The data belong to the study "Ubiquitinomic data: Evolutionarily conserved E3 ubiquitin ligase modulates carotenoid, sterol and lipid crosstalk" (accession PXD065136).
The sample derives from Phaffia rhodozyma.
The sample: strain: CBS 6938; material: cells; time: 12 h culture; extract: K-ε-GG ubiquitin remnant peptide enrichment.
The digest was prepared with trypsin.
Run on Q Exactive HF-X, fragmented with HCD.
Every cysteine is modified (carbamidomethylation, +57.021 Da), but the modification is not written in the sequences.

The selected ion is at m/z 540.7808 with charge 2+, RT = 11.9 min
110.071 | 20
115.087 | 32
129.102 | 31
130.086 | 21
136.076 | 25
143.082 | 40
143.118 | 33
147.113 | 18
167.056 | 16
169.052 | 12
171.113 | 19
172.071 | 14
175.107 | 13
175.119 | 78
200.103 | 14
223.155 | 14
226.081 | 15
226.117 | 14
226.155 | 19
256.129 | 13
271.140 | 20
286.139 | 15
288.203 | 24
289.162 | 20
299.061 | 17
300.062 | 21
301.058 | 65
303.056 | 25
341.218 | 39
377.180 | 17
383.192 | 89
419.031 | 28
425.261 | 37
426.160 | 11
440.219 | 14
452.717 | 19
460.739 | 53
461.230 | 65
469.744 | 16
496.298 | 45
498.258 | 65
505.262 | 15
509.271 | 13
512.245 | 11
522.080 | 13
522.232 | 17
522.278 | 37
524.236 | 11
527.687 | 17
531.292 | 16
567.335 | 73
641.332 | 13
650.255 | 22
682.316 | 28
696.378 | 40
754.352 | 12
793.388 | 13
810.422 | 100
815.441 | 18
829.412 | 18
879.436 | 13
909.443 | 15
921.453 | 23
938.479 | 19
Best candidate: AAQNEAAHLR
Confidence: 99%
Mods: none | Elemental formula: C44H73N17O15 | Precursor mass error: -0.1 ppm | Matched intensity: 42% | Organism: Phaffia rhodozyma | Stretches of unproven order: none
Fragment ions: y1 (175.119), y2 (288.203), y3 (425.261), y4 (496.298), y5 (567.335), y6 (696.378), y7 (810.422), y8 (938.479), y8++ (469.744), y9++ (505.262), b2 (143.082), b3 (271.140), y7-NH3 (793.388), y8-NH3 (921.453), y8-H2O++ (460.739), y8-NH3++ (461.230), a2 (115.087), AQ internal (200.103), immonium H (110.071)